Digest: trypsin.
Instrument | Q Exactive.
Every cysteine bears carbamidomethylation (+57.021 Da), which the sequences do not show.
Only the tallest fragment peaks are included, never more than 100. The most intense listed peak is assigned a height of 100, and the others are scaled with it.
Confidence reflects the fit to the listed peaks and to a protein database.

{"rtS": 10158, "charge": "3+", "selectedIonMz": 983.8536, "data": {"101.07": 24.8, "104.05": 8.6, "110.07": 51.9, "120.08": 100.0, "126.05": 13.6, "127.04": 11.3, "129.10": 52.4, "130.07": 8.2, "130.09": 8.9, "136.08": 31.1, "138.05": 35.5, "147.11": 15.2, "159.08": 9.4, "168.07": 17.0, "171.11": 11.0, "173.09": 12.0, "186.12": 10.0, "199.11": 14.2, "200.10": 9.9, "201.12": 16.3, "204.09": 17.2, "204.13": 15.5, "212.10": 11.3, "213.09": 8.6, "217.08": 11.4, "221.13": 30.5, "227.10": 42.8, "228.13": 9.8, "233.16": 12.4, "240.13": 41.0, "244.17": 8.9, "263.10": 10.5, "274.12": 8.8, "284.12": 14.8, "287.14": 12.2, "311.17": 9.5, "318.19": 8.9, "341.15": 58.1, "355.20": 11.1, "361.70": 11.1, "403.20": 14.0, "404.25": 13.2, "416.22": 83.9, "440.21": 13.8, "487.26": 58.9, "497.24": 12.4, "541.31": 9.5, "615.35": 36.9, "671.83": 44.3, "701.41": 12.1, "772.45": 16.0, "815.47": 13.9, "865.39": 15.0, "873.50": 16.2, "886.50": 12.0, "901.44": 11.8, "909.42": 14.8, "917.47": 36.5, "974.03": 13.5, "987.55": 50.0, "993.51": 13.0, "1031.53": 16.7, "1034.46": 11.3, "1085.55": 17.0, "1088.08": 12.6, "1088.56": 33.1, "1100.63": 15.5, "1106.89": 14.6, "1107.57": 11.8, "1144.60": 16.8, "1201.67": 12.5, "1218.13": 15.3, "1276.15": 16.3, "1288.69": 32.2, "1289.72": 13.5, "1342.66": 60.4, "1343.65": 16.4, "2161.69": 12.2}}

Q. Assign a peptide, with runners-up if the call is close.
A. LGSAADFLLDISETDLSTLTASIKAPSGR 0.99

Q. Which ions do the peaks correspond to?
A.
ion	m/z
imm. F	120.08
b2	171.11
y4-NH3(2+)	200.10
b3-H2O	240.13
b4-H2O	311.17
y4	416.22
y5	487.26
b6-H2O	497.24
y6	615.35
y14(2+)	701.41
y8	815.47
y9	886.50
y18(2+)	917.47
y19(2+)	974.03
y10	987.55
y20(2+)	1031.53
y21(2+)	1088.08
y11	1100.63
y22(2+)	1144.60
y12	1201.67
y23(2+)	1218.13
y13	1288.69

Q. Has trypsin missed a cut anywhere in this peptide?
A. Missed after K24; count 1.